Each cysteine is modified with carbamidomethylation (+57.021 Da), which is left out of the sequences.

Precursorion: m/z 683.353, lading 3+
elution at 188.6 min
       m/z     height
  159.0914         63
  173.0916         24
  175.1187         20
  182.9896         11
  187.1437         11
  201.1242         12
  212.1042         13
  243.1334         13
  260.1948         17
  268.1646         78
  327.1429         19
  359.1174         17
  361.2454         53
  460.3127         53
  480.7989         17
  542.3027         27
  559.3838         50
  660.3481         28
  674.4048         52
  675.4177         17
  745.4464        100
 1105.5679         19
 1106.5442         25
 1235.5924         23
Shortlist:
  ATIAGTWLEDNMADVVTIK (prob. 90%)
Elemental formula: C90H146N22O30S
Share of listed intensity explained: 72%
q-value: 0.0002
Residues whose order the peaks leave open: A1-T2, I3-E9, D10-M12, I18-K19
Fragment assignments: 159.0914 -> Imm-W; 173.0916 -> b2; 201.1242 -> int. VT; 243.1334 -> int. LE; 260.1948 -> y2; 268.1646 -> b3-H2O; 359.1174 -> int. EDN; 361.2454 -> y3; 460.3127 -> y4; 559.3838 -> y5; 674.4048 -> y6; 745.4464 -> y7; 1105.5679 -> y10

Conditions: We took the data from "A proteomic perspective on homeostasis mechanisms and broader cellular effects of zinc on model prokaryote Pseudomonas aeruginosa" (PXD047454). The sample is from Pseudomonas aeruginosa PAO1. Experimental condition: material: cells; medium: M9 minimal medium; time: 16 h (mid-log phase). The proteins were cleaved with trypsin. The experiment used Q Exactive as its mass spectrometer.